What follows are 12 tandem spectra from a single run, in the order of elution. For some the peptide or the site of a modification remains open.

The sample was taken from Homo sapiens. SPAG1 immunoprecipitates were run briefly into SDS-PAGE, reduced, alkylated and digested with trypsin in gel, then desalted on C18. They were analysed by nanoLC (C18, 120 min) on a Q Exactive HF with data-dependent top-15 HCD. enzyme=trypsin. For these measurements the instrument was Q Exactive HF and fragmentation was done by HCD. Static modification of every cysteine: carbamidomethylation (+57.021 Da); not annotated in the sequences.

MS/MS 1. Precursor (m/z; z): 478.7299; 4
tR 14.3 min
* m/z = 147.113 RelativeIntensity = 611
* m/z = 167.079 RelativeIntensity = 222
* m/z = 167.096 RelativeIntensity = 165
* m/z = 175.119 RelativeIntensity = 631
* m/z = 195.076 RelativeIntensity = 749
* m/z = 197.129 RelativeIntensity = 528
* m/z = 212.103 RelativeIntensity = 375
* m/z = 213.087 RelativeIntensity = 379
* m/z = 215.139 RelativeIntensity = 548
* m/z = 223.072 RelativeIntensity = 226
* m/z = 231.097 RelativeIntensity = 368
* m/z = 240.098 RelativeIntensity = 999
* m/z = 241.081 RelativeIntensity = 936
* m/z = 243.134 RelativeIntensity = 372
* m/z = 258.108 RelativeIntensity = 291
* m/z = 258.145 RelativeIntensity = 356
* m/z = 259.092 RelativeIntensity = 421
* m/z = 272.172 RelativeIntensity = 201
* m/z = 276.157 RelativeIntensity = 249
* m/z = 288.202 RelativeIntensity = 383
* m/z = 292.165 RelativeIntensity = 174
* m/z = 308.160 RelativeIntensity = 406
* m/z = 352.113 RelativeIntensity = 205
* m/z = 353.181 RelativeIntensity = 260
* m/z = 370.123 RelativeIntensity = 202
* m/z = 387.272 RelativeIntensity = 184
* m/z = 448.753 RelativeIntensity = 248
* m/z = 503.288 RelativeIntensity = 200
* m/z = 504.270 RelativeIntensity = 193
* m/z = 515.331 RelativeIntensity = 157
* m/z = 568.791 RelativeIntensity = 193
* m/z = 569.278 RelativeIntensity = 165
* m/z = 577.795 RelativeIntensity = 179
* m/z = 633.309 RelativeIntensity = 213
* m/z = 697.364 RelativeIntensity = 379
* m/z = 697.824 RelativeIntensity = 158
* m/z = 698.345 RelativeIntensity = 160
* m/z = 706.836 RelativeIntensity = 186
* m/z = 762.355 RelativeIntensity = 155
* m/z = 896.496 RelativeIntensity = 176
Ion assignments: none
Call: no confident match
Precursor neutral mass: 1910.890 Da

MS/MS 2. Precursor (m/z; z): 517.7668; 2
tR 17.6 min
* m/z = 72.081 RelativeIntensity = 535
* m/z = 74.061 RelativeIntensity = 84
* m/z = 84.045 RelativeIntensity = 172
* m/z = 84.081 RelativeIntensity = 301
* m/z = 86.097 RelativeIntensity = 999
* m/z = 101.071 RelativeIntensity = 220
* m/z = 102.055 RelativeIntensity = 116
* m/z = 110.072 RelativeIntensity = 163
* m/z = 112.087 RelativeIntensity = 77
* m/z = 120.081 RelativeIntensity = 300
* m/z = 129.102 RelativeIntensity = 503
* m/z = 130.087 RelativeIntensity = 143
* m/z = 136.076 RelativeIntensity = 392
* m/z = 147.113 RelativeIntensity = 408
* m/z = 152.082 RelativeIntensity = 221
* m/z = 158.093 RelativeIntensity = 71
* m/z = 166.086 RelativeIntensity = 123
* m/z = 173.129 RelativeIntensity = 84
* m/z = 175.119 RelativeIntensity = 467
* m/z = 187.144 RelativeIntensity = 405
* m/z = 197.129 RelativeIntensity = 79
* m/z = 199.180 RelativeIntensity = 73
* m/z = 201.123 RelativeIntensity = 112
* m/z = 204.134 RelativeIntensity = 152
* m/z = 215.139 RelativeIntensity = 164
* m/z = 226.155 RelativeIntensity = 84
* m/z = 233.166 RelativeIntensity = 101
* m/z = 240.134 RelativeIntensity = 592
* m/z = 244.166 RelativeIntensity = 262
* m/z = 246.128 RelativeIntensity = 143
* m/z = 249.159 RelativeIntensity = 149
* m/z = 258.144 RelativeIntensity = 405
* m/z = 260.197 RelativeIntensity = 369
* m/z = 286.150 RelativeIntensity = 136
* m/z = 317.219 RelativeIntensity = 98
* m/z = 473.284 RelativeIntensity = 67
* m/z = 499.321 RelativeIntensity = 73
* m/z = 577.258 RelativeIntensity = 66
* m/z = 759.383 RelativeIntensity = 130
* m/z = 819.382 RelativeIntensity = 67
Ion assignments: none
Call: no confident match
Precursor neutral mass: 1033.519 Da

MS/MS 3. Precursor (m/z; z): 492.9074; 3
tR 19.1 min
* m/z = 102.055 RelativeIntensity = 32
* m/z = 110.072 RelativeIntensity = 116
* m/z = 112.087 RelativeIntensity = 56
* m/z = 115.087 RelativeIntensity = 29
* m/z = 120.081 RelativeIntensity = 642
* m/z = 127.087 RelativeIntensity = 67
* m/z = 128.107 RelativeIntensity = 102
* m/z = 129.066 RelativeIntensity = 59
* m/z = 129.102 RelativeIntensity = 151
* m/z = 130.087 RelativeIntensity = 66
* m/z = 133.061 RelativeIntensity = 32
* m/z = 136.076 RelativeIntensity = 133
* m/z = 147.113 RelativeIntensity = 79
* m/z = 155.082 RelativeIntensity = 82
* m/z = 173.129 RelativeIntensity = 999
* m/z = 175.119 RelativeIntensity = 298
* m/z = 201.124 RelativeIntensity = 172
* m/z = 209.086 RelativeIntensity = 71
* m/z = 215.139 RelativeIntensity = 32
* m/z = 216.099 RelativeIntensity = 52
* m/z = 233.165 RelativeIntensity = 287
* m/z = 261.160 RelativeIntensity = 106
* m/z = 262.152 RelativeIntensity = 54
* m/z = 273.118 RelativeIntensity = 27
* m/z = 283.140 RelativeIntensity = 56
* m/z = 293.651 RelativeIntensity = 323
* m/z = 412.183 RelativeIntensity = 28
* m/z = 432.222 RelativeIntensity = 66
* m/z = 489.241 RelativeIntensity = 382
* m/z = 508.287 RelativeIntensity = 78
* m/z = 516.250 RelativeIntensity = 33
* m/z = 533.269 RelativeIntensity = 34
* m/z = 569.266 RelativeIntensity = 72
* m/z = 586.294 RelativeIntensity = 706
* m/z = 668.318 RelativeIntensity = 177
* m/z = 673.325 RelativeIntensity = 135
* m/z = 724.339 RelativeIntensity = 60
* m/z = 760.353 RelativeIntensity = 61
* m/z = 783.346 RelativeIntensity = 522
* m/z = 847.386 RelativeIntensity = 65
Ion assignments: 102.055 imm(E) | 112.087 imm(R-NH3) | 120.081 imm(F) | 127.087 GP-CO internal | 155.082 GP internal | 175.119 y1 | 215.139 LT internal | 216.099 TN internal | 233.165 a2 | 261.160 b2 | 273.118 TNG internal | 283.140 PGQ internal | 293.651 y5^2 | 412.183 PGQE internal | 432.222 y3 | 489.241 y4 | 516.250 b5-NH3 | 533.269 b5 | 569.266 y5-NH3 | 586.294 y5 | 673.325 y6 | 760.353 y7 | 847.386 y8
Call: FLTNGPSSSPGQER - very high, 99%
Cleavages seen: 9 of 13
Species: Homo sapiens
Precursor neutral mass: 1475.700 Da

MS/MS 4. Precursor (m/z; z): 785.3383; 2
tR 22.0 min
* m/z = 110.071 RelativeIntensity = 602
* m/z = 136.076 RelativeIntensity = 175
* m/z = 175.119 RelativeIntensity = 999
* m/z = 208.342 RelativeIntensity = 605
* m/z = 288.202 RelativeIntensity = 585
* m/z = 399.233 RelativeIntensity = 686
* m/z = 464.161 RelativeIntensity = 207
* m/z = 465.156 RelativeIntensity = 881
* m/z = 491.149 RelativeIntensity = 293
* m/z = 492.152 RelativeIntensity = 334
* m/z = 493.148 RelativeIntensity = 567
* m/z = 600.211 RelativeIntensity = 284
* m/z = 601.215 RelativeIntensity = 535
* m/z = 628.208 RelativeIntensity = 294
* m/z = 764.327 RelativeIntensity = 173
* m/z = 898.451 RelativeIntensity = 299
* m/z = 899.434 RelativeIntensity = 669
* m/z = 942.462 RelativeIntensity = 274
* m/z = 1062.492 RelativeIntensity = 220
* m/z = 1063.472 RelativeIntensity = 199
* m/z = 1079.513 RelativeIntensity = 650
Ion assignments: none
Call: no reliable match
Precursor neutral mass: 1568.662 Da

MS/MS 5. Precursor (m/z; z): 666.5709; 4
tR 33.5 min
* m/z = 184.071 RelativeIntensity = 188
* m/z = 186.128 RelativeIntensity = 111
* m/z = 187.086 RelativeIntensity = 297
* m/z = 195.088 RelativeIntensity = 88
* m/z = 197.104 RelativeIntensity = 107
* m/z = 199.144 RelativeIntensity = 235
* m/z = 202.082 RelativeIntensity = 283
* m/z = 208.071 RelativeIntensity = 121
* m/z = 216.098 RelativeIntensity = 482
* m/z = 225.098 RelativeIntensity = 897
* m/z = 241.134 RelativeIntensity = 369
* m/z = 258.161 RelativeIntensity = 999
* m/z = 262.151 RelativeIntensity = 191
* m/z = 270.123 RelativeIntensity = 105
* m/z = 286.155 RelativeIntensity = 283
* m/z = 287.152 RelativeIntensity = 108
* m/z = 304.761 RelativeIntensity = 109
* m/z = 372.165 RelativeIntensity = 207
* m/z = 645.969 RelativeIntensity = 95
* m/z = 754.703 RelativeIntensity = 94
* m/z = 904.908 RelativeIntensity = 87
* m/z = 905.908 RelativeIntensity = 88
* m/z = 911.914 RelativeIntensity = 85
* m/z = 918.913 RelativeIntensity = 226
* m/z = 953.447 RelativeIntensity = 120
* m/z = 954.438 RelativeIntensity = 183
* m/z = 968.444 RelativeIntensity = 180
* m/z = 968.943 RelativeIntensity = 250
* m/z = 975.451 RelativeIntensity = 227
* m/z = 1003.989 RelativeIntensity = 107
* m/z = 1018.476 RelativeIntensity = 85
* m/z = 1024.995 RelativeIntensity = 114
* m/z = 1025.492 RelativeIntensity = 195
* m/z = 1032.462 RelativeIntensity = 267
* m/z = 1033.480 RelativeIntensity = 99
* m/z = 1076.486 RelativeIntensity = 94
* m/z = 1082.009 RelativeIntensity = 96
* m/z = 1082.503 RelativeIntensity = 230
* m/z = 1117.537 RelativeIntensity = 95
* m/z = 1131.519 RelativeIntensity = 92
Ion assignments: none
Call: no peptide assigned
Precursor neutral mass: 2662.254 Da

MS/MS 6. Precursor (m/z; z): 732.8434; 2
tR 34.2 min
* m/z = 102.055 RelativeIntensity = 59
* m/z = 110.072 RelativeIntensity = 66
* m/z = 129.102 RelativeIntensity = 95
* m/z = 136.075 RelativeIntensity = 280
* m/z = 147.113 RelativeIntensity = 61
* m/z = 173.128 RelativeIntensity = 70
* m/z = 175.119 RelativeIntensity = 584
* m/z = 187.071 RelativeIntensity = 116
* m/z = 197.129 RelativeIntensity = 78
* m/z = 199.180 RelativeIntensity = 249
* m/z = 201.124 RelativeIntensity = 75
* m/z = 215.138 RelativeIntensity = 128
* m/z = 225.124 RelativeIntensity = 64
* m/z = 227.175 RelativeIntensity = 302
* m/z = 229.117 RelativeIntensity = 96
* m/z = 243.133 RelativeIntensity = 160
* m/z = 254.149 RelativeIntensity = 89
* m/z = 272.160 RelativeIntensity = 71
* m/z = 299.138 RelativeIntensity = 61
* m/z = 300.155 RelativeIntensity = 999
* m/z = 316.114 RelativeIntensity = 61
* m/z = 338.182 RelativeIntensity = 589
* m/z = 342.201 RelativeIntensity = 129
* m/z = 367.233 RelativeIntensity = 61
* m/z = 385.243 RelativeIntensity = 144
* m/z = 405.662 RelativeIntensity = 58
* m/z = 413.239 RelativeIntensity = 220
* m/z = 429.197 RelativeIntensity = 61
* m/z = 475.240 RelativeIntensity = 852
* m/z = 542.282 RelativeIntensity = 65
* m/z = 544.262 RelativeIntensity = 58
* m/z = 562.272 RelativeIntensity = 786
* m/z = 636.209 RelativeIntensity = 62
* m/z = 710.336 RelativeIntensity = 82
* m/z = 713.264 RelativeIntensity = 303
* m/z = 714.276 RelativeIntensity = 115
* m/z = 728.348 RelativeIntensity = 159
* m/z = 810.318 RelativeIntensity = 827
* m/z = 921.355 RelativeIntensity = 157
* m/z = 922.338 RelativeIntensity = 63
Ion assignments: 102.055 imm(E) | 129.102 y1-H2O | 147.113 y1 | 215.138 a2 | 225.124 b2-H2O | 243.133 b2 | 272.160 a3 | 300.155 b3 | 385.243 a4 | 413.239 b4 | 429.197 EGIE internal | 542.282 b5
Call: IEGIENM[+15.9949]CNLQK - high, 90%
Cleavages seen: 5 of 11
Species: Homo sapiens
Precursor neutral mass: 1463.672 Da

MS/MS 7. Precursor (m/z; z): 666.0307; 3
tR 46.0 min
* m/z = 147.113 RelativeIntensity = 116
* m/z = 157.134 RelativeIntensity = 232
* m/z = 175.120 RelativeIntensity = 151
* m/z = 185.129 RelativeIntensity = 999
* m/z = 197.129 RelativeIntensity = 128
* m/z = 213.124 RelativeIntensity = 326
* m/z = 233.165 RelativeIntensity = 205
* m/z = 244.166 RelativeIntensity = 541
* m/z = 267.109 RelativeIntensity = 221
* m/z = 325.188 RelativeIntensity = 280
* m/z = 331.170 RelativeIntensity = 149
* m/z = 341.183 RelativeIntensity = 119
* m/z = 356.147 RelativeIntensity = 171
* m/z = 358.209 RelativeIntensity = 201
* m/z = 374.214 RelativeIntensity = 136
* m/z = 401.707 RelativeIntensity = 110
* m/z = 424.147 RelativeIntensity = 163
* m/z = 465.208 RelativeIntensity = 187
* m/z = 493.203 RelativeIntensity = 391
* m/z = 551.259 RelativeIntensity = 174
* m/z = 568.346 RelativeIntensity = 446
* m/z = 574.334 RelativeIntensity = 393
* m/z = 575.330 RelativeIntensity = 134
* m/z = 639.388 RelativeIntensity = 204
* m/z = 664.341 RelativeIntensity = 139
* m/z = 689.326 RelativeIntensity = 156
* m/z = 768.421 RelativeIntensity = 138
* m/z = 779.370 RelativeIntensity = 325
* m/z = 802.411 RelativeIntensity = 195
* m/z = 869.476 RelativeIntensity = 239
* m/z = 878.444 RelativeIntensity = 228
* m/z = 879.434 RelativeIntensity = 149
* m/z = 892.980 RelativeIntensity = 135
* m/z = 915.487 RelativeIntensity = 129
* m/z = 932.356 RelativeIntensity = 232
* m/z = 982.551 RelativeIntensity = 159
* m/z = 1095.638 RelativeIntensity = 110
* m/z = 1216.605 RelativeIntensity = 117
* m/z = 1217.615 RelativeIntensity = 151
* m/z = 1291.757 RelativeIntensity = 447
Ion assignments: none
Call: not identified
Precursor neutral mass: 1995.070 Da

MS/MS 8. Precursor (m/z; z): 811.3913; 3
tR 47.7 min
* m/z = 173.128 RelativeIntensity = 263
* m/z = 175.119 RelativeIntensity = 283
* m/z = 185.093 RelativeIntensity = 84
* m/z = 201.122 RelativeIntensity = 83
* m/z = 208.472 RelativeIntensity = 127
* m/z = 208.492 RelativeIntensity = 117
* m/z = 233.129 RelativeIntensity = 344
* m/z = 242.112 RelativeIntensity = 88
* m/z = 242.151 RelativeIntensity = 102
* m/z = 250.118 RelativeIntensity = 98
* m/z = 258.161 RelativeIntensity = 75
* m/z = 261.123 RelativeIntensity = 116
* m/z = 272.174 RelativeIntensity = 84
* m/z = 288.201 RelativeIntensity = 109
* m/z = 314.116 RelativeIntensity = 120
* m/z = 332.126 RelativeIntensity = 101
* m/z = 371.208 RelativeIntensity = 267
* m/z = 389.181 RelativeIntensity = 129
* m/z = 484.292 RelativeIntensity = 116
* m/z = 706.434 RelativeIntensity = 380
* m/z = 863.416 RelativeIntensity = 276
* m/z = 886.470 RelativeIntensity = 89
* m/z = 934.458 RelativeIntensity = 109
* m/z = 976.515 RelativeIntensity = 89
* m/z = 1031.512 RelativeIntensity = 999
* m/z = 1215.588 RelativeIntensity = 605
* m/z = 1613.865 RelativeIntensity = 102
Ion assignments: 173.128 LS-CO internal | 175.119 y1 | 185.093 PS internal | 201.122 LS internal | 314.116 PSM[+15.9949]-H2O internal | 332.126 PSM[+15.9949] internal | 371.208 b3 | 484.292 b4 | 863.416 y8 | 934.458 y9 | 1031.512 y10 | 1215.588 y12
Call: AIWIECLPSM[+15.9949]PSPAGSQELSSR - high, 90%
Cleavages seen: 7 of 21
Species: Homo sapiens
Precursor neutral mass: 2431.152 Da

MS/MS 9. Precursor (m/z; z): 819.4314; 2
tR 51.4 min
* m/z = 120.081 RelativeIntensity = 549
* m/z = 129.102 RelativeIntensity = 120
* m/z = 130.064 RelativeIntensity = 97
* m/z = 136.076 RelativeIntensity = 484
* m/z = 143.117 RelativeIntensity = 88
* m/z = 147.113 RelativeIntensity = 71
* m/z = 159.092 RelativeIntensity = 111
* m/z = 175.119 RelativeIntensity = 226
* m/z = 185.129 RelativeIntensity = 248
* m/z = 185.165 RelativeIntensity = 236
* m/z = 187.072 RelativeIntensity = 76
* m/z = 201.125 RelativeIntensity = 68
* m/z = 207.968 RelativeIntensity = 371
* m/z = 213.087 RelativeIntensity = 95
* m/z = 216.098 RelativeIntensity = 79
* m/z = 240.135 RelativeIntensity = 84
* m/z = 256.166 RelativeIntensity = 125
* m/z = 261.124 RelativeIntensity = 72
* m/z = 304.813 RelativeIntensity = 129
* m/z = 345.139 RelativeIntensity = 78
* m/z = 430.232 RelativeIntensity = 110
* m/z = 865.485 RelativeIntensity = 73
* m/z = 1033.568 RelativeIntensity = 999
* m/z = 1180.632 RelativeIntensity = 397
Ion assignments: 120.081 imm(F) | 136.076 imm(Y) | 175.119 y1 | 187.072 b2 | 345.139 b4 | 865.485 y7 | 1033.568 y9 | 1180.632 y10
Call: GETGLFPASYVEIVR - high, 90%
Cleavages seen: 6 of 14
Species: Homo sapiens
Precursor neutral mass: 1636.848 Da

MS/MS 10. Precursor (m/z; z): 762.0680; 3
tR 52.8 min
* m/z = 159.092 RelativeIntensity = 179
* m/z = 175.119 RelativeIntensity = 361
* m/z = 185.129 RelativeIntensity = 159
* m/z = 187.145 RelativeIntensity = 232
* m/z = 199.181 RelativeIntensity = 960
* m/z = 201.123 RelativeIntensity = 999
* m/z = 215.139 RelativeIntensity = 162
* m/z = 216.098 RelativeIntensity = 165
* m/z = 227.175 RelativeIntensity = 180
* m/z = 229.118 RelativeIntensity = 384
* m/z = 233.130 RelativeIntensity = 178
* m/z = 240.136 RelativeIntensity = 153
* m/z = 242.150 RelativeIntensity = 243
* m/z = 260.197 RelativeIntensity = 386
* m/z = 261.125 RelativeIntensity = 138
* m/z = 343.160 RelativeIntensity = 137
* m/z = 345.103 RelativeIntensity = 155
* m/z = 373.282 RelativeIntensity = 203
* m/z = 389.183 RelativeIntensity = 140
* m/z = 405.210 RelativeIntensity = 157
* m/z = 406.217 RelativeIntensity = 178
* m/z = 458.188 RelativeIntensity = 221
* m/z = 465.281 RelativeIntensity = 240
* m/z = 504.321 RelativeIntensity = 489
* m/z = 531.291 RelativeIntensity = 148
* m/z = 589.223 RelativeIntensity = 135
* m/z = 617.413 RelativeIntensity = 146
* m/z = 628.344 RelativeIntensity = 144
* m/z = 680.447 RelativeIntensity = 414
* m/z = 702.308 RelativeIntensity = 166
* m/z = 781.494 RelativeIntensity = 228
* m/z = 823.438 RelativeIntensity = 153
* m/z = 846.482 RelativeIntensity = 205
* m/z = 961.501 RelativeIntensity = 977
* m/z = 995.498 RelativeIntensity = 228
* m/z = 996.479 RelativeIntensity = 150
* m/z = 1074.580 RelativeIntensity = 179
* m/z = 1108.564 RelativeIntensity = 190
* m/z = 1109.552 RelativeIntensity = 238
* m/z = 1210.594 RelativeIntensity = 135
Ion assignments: none
Call: unassigned
Precursor neutral mass: 2283.182 Da

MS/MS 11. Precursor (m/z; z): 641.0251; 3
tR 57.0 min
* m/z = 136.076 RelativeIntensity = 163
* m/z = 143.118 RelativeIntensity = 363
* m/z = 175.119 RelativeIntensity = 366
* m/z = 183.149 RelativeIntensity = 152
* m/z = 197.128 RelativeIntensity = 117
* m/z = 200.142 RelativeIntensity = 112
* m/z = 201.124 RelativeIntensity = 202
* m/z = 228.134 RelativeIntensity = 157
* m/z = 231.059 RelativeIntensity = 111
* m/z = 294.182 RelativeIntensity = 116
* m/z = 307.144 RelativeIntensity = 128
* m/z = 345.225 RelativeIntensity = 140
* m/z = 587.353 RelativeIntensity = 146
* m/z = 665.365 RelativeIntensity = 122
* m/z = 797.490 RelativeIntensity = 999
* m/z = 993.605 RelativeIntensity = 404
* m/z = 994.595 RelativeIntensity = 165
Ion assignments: 175.119 y1 | 197.128 PV internal | 294.182 y5^2 | 345.225 y3 | 587.353 y5 | 797.490 y7 | 993.605 y9
Call: QTLIGACSPPVPLLEGLR - high, 90%
Cleavages seen: 5 of 17
Species: Homo sapiens
Precursor neutral mass: 1920.053 Da

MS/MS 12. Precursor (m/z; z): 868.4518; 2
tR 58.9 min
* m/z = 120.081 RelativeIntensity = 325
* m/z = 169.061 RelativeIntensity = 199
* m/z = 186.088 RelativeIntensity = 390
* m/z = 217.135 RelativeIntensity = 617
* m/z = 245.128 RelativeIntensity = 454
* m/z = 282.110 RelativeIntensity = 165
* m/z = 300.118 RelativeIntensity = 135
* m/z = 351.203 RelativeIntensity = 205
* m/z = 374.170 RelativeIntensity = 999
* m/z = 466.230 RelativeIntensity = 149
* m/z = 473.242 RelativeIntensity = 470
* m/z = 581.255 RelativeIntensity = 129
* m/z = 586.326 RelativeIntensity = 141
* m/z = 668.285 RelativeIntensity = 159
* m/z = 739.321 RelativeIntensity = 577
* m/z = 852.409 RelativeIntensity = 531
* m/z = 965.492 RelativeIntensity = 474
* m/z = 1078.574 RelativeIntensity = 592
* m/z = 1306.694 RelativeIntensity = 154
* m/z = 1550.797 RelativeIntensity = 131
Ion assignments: 120.081 imm(F) | 169.061 b2-NH3 | 186.088 b2 | 217.135 PF-CO internal | 245.128 PF internal | 351.203 y3 | 374.170 PFE internal | 466.230 y4 | 473.242 PFEV internal | 581.255 y5 | 586.326 PFEVL internal | 668.285 y6 | 739.321 y7 | 852.409 y8 | 965.492 y9 | 1078.574 y10 | 1306.694 y12 | 1550.797 y14
Call: GQPFEVLIIASDDGFK - very high, 99%
Cleavages seen: 10 of 15
Species: Homo sapiens
Precursor neutral mass: 1734.889 Da